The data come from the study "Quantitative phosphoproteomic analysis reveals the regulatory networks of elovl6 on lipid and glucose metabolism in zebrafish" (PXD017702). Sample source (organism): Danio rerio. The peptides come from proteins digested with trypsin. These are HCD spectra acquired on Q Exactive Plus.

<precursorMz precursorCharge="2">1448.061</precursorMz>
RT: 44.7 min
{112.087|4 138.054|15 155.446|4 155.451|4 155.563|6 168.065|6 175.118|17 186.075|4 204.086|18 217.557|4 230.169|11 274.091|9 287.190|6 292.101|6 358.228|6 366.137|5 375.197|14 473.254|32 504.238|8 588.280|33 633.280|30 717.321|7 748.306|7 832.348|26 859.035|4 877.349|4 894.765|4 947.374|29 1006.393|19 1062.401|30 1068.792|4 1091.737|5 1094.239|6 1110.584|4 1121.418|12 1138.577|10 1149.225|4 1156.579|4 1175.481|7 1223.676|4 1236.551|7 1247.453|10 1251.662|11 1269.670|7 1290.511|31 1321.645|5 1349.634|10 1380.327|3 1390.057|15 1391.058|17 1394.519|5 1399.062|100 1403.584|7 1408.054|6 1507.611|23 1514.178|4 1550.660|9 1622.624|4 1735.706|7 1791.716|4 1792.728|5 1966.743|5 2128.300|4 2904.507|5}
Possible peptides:
#1 [TMT6plex]-GADDEDDDIDLFGS[Phospho]DEEDEEAER (99%)
Elemental formula: C110[13C]4H169N27[15N]O58P | Calculated monoisotopic mass: 2894.0978 Da | Organism: Danio rerio | Termini: one end was not made by the enzyme | Residues whose order the peaks leave open: G13-S14, A21-E22
Fragment ions: 112.087 is Imm-R-NH3; 175.118 is y1; 230.169 is cleaved tag; 287.190 is b1; 358.228 is b2; 375.197 is y3; 473.254 is b3; 504.238 is y4; 588.280 is b4; 633.280 is y5; 717.321 is b5; 748.306 is y6; 832.348 is b6; 877.349 is y7; 947.374 is b7; 1006.393 is y8; 1062.401 is b8; 1121.418 is y9; 1175.481 is b9; 1247.453 is y11-H3PO4; 1290.511 is b10; 1394.519 is y12-H3PO4; 1399.062 is precursor-H3PO4++; 1403.584 is b11; 1507.611 is y13-H3PO4; 1550.660 is b12; 1622.624 is y14-H3PO4; 1735.706 is y15-H3PO4; 1791.716 is b15-H3PO4; 1792.728 is b15-H3PO4 iso1